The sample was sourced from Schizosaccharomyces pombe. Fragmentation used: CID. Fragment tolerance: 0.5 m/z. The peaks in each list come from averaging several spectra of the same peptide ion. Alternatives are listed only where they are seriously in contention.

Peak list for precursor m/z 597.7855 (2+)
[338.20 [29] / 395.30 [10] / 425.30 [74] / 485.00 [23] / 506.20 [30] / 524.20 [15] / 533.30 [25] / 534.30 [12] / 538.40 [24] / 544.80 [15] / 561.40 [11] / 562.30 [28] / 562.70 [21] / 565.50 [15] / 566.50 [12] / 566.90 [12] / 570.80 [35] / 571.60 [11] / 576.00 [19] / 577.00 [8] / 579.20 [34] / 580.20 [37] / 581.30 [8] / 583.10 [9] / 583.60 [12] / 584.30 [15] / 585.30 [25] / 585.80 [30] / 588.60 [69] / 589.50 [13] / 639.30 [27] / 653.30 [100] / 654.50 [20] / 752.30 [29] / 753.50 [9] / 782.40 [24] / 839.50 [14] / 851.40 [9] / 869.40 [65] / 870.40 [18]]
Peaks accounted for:
338.20,y_2
395.30,b_4-18
425.30,y_3
485.00,y_8^2
524.20,b_5-18 or y_9-18^2
533.30,y_9^2
538.40,y_4
588.60,precursor-18^2
639.30,b_6-18
653.30,y_5
752.30,b_7-18
782.40,y_6
851.40,y_7-18
869.40,y_7
870.40,y_7 isotope
Ranking: {"EPVSEDLSYR": 0.99}
Elemental formula: C51H79N13O20 | Matched intensity: 54% | Bonds covered: 8 of 9 | Source protein: Protein arginine N-methyltransferase 1 (rmt1, Q9URX7) | Order taken from the database: Y9-R10